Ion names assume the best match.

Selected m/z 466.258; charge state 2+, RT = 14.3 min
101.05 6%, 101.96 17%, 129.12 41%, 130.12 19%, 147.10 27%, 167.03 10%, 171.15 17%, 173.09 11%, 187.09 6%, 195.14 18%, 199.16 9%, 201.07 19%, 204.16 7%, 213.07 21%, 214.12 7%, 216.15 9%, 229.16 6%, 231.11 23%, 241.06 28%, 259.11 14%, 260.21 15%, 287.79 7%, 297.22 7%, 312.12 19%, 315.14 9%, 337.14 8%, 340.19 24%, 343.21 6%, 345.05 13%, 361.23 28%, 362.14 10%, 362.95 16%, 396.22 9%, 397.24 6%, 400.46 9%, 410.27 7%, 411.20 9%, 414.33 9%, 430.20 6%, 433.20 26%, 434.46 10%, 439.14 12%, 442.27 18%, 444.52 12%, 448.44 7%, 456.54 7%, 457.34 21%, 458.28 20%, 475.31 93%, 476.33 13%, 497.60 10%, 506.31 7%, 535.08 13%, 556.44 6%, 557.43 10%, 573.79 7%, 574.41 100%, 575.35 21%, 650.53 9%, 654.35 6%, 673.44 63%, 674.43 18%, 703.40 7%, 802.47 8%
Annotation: y1 (147.10), y2 (260.21), y3 (361.23), y4 (475.31), y5 (574.41), y5(2+) (287.79), y6 (673.44), y7 (802.47), b2 (259.11), y1-H2O (129.12), y3-H2O (343.21), y5-H2O (556.44), b2-H2O (241.06), b3-H2O (340.19), b4-H2O (439.14), b6-H2O (654.35), a2 (231.11), y3 isotope (362.14), y4 isotope (476.33), y5 isotope (575.35), y6 isotope (674.43)
Potential peptides:
- EEVVNTIK | 99%
PTMs: none
Formula: C40H70N10O15
Monoisotopic mass: 930.5022 Da
Bond coverage: 7 of 7
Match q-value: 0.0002
Precursor neutral mass: 930.501 Da
Order taken from the database: none

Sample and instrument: Recorded for this sample: organism: Ruminiclostridium cellulolyticum + Desulfovibrio vulgaris + Methanospirillum hungatei + Methanosaeta concilii; strain: H10 + Hildenborough + JF-1 + GP6; material: cells (quad-culture cell pellet); medium: modified VM medium with 10 g/L cellulose. The peptides result from digestion with trypsin. Mass spectrometer: LTQ Orbitrap Elite. Fragmentation method: HCD. Fragment masses are of low resolution, good to about 0.5 m/z.